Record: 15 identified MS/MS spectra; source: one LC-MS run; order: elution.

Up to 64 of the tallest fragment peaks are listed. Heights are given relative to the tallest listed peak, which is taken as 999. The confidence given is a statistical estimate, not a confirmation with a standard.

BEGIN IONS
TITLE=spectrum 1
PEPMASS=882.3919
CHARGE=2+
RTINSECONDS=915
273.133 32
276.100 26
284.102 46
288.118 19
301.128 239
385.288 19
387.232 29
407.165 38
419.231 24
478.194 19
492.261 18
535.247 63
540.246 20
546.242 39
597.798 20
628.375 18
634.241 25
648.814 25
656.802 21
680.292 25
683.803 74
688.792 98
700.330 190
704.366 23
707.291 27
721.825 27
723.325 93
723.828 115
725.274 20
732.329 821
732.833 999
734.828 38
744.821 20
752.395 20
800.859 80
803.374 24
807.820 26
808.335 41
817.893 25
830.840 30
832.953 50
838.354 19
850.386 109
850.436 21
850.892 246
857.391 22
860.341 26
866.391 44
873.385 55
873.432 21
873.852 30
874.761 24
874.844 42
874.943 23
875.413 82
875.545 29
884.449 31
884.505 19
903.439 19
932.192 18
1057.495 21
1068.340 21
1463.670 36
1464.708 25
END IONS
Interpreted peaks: y4 492.261, y9 1057.495, y12++ +HGD 683.803, y13 +P 1463.670, y13++ 732.329, y14++ +H 800.859, b2 +YH 301.128, b4 +PH 535.247, b6 +GD 707.291, b7 +T 808.335, y13-CH4SO++ 700.330, y13-H2O++ 723.325, y13-NH3++ 723.828, a2 273.133, precursor-H2O++ 873.385, int(PHGD) 407.165, y13++ iso1 732.833
ID: YHPHGDTSVYDAM[Oxidation]VR
Certainty: 0.99
Close rivals: none
Chemical formula: C76H110N22O25S; Monoisotopic mass: 1762.7733 Da; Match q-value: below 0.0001

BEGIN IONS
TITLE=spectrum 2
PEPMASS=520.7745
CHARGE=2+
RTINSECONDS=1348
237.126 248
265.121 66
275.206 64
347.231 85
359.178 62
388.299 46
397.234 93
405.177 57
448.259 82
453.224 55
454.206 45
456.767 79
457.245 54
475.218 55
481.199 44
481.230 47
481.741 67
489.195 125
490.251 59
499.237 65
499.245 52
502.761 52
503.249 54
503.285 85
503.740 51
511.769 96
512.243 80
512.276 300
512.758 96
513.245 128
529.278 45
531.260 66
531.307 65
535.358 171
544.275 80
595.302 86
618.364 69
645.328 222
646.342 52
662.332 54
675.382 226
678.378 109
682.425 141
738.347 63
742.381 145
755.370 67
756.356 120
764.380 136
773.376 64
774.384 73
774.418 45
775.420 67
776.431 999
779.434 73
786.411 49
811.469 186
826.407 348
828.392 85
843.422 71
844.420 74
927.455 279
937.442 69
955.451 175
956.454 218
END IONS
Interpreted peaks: y4 448.259, y6 +VA 618.364, y7 +G 675.382, y8 +T 776.431, b2 +TY 265.121, b4-H2O 405.177, a2 237.126, precursor-H2O++ 511.769
ID: TYTGVAMAVK
Certainty: 0.90
Close rivals: none
Chemical formula: C46H77N11O14S; Monoisotopic mass: 1039.5372 Da; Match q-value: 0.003

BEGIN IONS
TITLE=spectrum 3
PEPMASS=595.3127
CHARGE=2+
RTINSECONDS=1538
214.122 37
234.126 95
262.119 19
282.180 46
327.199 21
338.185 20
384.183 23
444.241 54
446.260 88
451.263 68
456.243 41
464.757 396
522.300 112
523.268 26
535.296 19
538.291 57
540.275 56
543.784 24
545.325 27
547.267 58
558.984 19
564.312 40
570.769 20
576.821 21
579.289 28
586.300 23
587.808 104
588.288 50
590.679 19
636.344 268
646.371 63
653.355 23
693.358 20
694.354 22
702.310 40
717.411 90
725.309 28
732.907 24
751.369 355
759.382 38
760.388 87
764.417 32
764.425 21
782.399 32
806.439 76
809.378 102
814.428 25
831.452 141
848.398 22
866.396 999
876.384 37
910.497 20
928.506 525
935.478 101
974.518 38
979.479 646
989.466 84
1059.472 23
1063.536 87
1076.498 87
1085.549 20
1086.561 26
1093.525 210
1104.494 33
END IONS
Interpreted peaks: y4 446.260, y5 +V 545.325, y6 +T 646.371, y7 +A 717.411, y8 +N 831.452, y9 +P 928.506, y9++ 464.757, y10++ +F 538.291, b2 +NF 262.119, y8-NH3 814.428, y9-H2O 910.497, y9-NH3++ 456.243, a2 234.126, precursor-H2O++ 586.300, int(PNAT) 384.183, int(PNATVG) 540.275
ID: NFPNATVGIEK
Certainty: 0.99
Close rivals: none
Chemical formula: C53H84N14O17; Monoisotopic mass: 1188.6139 Da; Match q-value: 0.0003

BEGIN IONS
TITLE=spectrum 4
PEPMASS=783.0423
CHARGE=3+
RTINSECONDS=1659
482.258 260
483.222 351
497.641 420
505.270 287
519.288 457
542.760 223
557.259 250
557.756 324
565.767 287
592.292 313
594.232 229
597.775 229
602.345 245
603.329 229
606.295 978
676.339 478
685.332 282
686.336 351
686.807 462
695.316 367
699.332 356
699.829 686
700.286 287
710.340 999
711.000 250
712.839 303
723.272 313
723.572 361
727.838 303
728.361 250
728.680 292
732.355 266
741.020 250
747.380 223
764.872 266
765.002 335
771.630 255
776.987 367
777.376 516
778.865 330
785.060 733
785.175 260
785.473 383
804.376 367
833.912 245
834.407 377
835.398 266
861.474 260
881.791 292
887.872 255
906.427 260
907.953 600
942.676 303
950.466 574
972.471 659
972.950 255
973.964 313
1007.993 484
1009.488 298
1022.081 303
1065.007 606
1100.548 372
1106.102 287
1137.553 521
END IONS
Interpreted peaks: y5 519.288, y9 950.466, y16++ 907.953, y17++ +E 972.471, y18++ +A 1007.993, y19++ +N 1065.007, y19+++ 710.340, y20++ +A 1100.548, b11++ 606.295, b12++ +W 699.332, b13++ +G 727.838, b11-NH3++ 597.775, b16-NH3++ 906.427, precursor-NH3+++ 777.376
ID: FANAEGKQEHVWGTSWGVSTR
Certainty: 0.90
Close rivals: none
Chemical formula: C104H151N31O32; Monoisotopic mass: 2346.1141 Da; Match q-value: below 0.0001

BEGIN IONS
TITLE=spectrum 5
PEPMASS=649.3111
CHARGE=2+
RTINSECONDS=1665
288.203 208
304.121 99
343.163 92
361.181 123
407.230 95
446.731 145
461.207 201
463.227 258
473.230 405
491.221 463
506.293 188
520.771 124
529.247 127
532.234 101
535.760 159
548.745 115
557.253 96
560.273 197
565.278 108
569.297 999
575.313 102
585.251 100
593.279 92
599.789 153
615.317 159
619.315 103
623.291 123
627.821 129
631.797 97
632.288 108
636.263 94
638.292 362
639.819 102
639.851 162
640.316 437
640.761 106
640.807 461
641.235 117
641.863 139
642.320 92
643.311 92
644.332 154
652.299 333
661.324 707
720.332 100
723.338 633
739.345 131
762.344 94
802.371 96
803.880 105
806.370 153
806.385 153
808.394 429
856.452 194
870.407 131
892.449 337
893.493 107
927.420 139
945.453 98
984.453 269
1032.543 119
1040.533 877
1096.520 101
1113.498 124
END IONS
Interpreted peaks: y4 565.278, y5 +S 652.299, y6 +A 723.338, y7 +F 870.407, y8 +G 927.420, y9 +G 984.453, y10 +E 1113.498, y10++ 557.253, y10-NH3++ 548.745, precursor-H2O++ 640.316, precursor-NH3++ 640.807
ID: IAEGGFASFNER
Certainty: 0.99
Close rivals: none
Chemical formula: C57H84N16O19; Monoisotopic mass: 1296.6099 Da; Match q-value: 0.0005

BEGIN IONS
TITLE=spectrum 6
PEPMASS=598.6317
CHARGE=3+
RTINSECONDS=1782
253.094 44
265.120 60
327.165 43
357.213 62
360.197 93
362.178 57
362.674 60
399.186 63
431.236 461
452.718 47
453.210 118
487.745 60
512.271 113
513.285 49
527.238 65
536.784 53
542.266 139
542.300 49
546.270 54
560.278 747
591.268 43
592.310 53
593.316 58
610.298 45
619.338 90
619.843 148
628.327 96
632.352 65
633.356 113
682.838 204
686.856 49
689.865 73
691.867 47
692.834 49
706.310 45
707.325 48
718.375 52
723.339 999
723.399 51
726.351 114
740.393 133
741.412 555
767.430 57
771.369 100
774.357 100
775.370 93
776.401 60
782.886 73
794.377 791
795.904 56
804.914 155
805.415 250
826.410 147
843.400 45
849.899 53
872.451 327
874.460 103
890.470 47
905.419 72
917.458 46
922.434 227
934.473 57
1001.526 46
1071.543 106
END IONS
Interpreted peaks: y3 +GQR 360.197, y4 +A 431.236, y5 +E 560.278, y6 +Y 723.339, y6++ 362.178, y7 +A 794.377, y8 +Q 922.434, y9++ +M 527.238, b6 628.327, b7 +L 741.412, b8 +M 872.451, b10 +QA 1071.543, y5-H2O 542.266, y6-NH3 706.310, y8-H2O++ 452.718, y8-NH3++ 453.210, y14-NH3++ 774.357, b7-H2O 723.399, int(PVSD) 399.186, int(PVSDL) 512.271
ID: TKPVSDLMQAYEAGQR
Certainty: 0.99
Close rivals: none
Chemical formula: C76H124N22O26S; Monoisotopic mass: 1792.8778 Da; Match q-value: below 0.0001

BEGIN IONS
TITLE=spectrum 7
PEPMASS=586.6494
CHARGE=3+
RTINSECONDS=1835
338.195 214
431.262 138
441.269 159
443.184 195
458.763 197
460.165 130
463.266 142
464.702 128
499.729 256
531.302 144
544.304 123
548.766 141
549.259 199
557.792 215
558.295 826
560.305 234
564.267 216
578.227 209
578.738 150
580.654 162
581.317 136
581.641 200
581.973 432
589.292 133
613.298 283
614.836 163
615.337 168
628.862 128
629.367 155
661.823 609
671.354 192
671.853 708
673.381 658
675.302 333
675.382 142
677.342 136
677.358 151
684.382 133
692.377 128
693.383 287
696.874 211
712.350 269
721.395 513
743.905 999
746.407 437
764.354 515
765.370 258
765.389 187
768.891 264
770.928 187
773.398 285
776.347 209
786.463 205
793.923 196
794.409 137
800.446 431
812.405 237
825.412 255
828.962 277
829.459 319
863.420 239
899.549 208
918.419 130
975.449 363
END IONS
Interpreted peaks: y4 431.262, y5 +E 560.305, y6 +L 673.381, y7 +L 786.463, y8 +I 899.549, y8-H2O++ 441.269, precursor-H2O+++ 580.654
ID: SGISENDRILLEGVQK
Certainty: 0.90
Close rivals: none
Chemical formula: C74H128N22O27; Monoisotopic mass: 1756.9319 Da; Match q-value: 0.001

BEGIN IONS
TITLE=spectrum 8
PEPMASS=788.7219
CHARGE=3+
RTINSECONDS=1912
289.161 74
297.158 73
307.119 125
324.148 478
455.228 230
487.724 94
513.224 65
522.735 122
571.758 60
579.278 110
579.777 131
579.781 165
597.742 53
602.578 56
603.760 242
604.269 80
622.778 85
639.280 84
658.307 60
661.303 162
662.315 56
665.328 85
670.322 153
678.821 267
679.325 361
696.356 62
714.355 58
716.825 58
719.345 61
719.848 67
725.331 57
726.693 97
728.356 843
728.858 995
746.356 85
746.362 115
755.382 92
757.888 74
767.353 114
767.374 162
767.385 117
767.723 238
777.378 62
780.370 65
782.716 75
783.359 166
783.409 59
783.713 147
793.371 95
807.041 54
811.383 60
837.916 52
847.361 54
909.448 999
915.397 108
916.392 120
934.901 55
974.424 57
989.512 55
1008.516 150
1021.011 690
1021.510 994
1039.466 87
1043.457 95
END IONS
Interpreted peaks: y7 755.382, y9 +PG 909.448, y9++ 455.228, y10 +V 1008.516, y19++ 1021.011, y20+++ +H 726.693, b2 +WH 324.148, b9++ 571.758, b11++ +TL 678.821, b12++ +V 728.356, b5-NH3 661.303, b12-H2O++ 719.345, b12-NH3++ 719.848, precursor-CH4SO+++ 767.385, precursor-H2O+++ 782.716, b11++ iso1 679.325, b12++ iso1 728.858, precursor-CH4SO+++ iso1 767.723, y19++ iso1 1021.510
ID: WHPEKPYGM[Oxidation]TLVPGGSFIM[Oxidation]GK
Certainty: 0.90
Close rivals: none
Chemical formula: C109H162N26O29S2; Monoisotopic mass: 2363.1442 Da; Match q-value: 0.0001

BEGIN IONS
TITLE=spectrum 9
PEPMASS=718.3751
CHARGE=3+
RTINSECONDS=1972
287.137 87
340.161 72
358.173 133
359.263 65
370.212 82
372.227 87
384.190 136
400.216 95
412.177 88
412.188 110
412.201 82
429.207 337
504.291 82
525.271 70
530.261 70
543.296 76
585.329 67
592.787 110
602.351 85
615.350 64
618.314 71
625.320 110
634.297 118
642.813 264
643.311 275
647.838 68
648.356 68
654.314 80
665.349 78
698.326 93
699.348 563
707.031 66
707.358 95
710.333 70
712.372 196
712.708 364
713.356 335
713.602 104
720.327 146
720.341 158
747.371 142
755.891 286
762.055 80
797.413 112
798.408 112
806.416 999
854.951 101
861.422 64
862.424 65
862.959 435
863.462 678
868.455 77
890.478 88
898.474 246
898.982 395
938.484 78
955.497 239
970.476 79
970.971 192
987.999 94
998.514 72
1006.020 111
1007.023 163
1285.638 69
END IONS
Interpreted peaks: y3 +LVK 359.263, y5 +QD 602.351, y6++ +H 370.212, y7 +E 868.455, y8 +S 955.497, y11++ +TNN 642.813, y12++ +I 699.348, y13++ +I 755.891, y14++ +T 806.416, y15++ +I 862.959, y16++ +A 898.474, y18++ +TN 1006.020, b4 358.173, b5 +A 429.207, y5-NH3 585.329, y11-NH3++ 634.297, y13-NH3++ 747.371, y14-H2O++ 797.413, b4-H2O 340.161, b5-NH3 412.188, b6-NH3 525.271, b7-H2O 625.320, precursor-H2O+++ 712.372, precursor-NH3+++ 712.708, int(TNAI) 400.216, y11++ iso1 643.311, y15++ iso1 863.462, y16++ iso1 898.982
ID: AATNAITIITNNSEHQDLVK
Certainty: 0.99
Close rivals: none
Chemical formula: C91H153N27O33; Monoisotopic mass: 2152.1124 Da; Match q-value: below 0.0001

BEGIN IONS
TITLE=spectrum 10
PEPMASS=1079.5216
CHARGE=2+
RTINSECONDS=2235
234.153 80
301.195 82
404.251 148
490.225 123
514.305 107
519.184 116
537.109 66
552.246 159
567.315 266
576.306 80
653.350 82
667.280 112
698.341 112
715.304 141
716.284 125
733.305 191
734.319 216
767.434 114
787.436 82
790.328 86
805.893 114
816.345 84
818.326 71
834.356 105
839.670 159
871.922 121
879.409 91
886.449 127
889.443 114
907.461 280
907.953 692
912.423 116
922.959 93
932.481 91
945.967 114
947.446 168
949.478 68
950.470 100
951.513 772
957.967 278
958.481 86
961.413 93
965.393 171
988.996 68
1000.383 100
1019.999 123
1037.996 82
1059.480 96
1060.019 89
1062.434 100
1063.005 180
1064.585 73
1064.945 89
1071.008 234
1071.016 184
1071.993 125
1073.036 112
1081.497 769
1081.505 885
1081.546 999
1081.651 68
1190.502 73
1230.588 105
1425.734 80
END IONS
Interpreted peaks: y4 404.251, y5 +Y 567.315, y7 +TV 767.434, y9 +PS 951.513, y13 1425.734, y16++ +PQY 907.461, y17++ +T 957.967, b6 733.305, b7 +T 834.356, b8 +I 947.446, y17-NH3++ 949.478, b5-H2O 552.246, b6-H2O 715.304, b6-NH3 716.284, b7-H2O 816.345, b10-NH3 1190.502, precursor-NH3++ 1071.008
ID: ENTPQYTIMEPSTVYGISK
Certainty: 0.99
Close rivals: none
Chemical formula: C95H148N22O33S; Monoisotopic mass: 2157.0300 Da; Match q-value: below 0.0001

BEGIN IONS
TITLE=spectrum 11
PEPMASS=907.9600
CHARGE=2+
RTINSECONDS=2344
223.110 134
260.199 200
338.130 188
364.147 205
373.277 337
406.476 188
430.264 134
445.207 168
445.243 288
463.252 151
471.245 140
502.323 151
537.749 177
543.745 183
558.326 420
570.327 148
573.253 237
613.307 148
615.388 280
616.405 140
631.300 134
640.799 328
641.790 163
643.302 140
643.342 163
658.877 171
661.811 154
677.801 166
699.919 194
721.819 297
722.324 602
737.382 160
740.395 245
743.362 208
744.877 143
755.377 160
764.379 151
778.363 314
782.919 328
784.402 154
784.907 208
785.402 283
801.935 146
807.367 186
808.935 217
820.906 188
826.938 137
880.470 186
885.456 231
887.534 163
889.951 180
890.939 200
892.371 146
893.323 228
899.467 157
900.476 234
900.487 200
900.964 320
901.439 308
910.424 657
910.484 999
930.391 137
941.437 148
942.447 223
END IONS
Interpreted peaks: y2 +LK 260.199, y3 +I 373.277, y4 +E 502.323, y13++ 782.919, b3 +YSS 338.130, b12++ 721.819, b13++ +I 778.363, a2 223.110
ID: YSSYAEIDRDLEILK
Certainty: 0.90
Close rivals: none
Chemical formula: C81H127N19O28; Monoisotopic mass: 1813.9098 Da; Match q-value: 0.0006

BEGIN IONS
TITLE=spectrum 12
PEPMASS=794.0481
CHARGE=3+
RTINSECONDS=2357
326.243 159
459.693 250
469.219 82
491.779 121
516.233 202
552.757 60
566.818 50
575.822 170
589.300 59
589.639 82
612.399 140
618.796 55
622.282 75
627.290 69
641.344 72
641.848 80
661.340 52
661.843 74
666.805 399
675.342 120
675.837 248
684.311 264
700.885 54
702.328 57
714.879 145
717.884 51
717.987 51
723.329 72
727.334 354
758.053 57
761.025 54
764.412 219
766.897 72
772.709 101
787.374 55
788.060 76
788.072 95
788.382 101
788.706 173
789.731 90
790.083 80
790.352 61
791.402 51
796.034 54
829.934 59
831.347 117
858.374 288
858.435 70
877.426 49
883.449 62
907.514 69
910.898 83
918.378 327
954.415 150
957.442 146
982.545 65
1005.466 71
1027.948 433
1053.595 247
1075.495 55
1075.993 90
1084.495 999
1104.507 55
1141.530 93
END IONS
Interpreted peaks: y3 +FM[Oxidation]R 469.219, y5 +GT 627.290, y6 +G 684.311, y7 +M[Oxidation] 831.347, y8 +S 918.378, y8++ 459.693, y9++ +I 516.233, y16++ 910.898, y17++ +S 954.415, y18++ +F 1027.948, y19++ +I 1084.495, y19+++ 723.329, y20+++ +L 761.025, b3 +VLI 326.243, b11++ 618.796, b12++ +I 675.342, b16++ 877.426, y19-H2O++ 1075.495, precursor-CH4SO+++ 772.709, y19-H2O++ iso1 1075.993
ID: VLIFSPHPDDDIISM[Oxidation]GGTFM[Oxidation]R
Certainty: 0.99
Close rivals: none
Chemical formula: C105H162N26O33S2; Monoisotopic mass: 2379.1239 Da; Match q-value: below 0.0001

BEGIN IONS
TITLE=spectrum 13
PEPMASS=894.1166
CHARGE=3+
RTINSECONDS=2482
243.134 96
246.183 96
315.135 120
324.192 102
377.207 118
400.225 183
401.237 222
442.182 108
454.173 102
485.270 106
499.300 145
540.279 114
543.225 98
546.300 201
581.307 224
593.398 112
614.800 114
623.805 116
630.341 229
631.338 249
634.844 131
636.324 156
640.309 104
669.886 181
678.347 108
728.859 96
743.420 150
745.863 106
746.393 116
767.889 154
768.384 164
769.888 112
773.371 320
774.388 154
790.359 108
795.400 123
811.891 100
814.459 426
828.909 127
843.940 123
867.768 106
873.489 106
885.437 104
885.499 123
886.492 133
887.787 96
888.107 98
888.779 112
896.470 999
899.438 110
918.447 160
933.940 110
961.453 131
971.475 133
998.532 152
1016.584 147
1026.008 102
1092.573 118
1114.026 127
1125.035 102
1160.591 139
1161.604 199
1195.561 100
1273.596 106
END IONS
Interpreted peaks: y3 +QPR 400.225, y4 +V 499.300, y5 +M 630.341, y6 +L 743.420, y7 +A 814.459, y8 +A 885.499, b7++ 377.207, b10 +IMY 1160.591, b17++ 933.940, b19++ +AL 1026.008, y13-H2O++ 678.347, b14-H2O++ 767.889, b14-NH3++ 768.384, precursor-H2O+++ 888.107, b10 iso1 1161.604
ID: VADKPIEIMYFSTGNEAALMVQPR
Certainty: 0.90
Close rivals: none
Chemical formula: C119H190N30O36S2; Monoisotopic mass: 2679.3400 Da; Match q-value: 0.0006

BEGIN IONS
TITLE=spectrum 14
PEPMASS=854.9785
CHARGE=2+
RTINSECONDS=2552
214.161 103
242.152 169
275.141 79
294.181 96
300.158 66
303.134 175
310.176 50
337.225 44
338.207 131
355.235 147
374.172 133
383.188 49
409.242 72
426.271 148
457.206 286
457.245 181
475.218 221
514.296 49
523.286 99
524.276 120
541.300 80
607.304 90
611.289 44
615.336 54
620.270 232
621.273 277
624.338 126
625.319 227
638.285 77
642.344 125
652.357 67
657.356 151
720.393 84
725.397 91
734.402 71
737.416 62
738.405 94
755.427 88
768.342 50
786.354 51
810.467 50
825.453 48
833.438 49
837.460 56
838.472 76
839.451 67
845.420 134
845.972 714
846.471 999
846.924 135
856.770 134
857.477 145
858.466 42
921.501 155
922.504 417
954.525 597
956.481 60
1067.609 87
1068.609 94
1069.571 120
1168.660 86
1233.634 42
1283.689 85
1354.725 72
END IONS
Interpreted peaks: y2 +FK 294.181, y3 +Y 457.245, y5 +SI 657.356, y8 +TPV 954.525, y9 +I 1067.609, y10 +T 1168.660, y11 +D 1283.689, y12 +A 1354.725, y13++ +L 734.402, b2 +QI 242.152, b3 +L 355.235, b4 +A 426.271, b5 +D 541.300, b6 +T 642.344, b7 +I 755.427, y13-H2O++ 725.397, b3-H2O 337.225, b3-NH3 338.207, b4-NH3 409.242, b5-H2O 523.286, b5-NH3 524.276, b6-H2O 624.338, b6-NH3 625.319, b7-H2O 737.416, b7-NH3 738.405, b8-H2O 838.472, b8-NH3 839.451, precursor-H2O++ 845.972, precursor-NH3++ 846.471, int(LAD) 300.158, y9 iso1 1068.609
ID: QILADTITPVSIYFK
Certainty: 0.99
Close rivals: none
Chemical formula: C81H129N17O23; Monoisotopic mass: 1707.9447 Da; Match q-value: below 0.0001

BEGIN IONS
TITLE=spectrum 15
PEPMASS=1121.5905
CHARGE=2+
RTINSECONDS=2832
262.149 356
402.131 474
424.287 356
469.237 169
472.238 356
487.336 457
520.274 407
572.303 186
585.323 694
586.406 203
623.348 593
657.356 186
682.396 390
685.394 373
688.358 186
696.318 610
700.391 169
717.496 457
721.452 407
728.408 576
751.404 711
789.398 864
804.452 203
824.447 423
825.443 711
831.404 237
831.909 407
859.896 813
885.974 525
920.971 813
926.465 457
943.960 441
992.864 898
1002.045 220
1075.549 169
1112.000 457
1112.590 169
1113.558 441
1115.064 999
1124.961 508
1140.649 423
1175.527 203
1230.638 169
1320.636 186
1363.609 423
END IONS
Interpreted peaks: y5 623.348, y6 +Q 751.404, y15++ 885.974, b5 472.238, b6 +I 585.323, b9-H2O 824.447, precursor-H2O++ 1112.590
ID: AGITEIVSAMEYLIQHPEIK
Certainty: 0.90
Close rivals: none
Chemical formula: C101H164N24O31S; Monoisotopic mass: 2241.1715 Da; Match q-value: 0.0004

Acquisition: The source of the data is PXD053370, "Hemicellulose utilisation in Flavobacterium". Sample origin: Flavobacterium sp. F52. Protease: trypsin. Acquisition was done on Orbitrap Fusion.